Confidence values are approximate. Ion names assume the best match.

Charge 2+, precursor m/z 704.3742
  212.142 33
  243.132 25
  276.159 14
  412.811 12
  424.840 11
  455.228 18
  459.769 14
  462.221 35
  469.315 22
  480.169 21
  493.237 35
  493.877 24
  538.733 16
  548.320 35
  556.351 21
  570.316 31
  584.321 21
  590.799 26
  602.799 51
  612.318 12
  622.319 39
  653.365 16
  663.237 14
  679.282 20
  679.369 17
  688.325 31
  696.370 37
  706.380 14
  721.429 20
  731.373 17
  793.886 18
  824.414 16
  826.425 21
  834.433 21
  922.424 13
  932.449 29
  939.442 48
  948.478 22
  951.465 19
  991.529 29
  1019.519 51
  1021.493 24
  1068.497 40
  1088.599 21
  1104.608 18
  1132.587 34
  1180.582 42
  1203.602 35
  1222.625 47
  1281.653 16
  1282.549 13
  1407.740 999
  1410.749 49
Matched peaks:
m/z 276.159: y2
m/z 824.414: y7
m/z 939.442: y8
m/z 1180.582: y10
m/z 590.799: y10 2+
m/z 469.315: b4
m/z 834.433: b7
m/z 948.478: b8
m/z 1019.519: b9
m/z 1132.587: b10
m/z 922.424: y8-NH3
m/z 653.365: b6-H2O
m/z 622.319: b11-H2O 2+
m/z 1104.608: a10
m/z 1407.740: parent
Candidate: KVLQDSYNALEK
Estimated confidence: 99%
Mods: none; Formula: C62H102N16O21; Precursor mass error: -4.8 ppm; Intensity explained: 59%; Bond coverage: 7 of 11; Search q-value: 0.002

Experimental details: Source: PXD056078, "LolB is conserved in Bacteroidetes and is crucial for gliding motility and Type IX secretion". Sample from Flavobacterium johnsoniae. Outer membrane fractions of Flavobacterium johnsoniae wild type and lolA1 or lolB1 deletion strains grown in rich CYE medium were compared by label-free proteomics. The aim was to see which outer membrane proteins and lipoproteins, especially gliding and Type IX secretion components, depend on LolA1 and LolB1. The enzyme used for digestion was trypsin. Acquired on timsTOF Pro.